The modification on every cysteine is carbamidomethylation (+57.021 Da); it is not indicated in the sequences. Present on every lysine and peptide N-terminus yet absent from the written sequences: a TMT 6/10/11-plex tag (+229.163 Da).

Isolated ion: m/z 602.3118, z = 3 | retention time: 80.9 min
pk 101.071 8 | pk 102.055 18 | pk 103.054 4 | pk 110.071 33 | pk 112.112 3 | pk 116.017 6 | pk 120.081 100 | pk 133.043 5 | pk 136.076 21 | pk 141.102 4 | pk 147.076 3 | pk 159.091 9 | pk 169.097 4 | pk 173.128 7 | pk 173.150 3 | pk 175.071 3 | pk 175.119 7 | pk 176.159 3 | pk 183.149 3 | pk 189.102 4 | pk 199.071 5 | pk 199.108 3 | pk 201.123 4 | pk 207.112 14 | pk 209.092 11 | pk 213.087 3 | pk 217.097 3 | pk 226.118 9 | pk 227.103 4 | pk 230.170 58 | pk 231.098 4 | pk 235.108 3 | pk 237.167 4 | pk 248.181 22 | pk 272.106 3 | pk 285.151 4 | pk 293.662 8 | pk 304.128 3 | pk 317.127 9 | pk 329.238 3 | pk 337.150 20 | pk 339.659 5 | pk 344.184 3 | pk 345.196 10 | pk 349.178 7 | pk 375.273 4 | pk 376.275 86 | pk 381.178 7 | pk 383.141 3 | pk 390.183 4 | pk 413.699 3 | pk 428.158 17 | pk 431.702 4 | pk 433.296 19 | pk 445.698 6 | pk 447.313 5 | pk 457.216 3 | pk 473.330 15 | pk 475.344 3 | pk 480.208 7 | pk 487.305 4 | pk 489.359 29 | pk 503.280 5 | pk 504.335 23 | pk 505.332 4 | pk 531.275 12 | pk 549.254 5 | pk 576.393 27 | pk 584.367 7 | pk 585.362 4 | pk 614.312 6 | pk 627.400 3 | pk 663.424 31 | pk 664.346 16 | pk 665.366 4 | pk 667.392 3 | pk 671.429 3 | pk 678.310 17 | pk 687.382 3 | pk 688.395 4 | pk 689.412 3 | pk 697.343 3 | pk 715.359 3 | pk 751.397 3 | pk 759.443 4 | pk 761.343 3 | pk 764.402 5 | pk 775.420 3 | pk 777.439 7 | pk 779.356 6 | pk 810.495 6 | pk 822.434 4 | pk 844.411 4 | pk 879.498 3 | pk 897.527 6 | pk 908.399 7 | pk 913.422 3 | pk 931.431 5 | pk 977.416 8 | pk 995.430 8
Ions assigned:
- 376.275: y1 +K
- 489.359: y2 +L
- 576.393: y3 +S
- 663.424: y4 +S
- 810.495: y5 +F
- 897.527: y6 +S
- 345.196: b1 +D
- 531.275: b2 +W
- 678.310: b3 +M(ox)
- 779.356: b4 +T
- 908.399: b5 +E
- 995.430: b6 +S
- 614.312: b3-64
- 715.359: b4-64
- 761.343: b4-18
- 931.431: b6-64
- 977.416: b6-18
- 503.280: a2
- 102.055: imm. E
- 120.081: imm. F
- 159.091: imm. W
- 230.170: whole tag
Sequence: DWM(ox)TESFSSLK 0.99
Mods: oxidation on M3
Theoretical neutral mass: 1803.9119 Da
Bond coverage: 10 of 10
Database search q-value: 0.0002
Neutral mass: 1803.914 Da
Residues whose order the peaks leave open: none

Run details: The biological source of the sample is Bos taurus. Experimental condition: material: serum; time: 12-24 h after calving; mixed groups: retained placenta and physiologic puerperium samples plus pooled internal standard. The peptides come from proteins digested with trypsin. For these measurements the instrument was Q Exactive.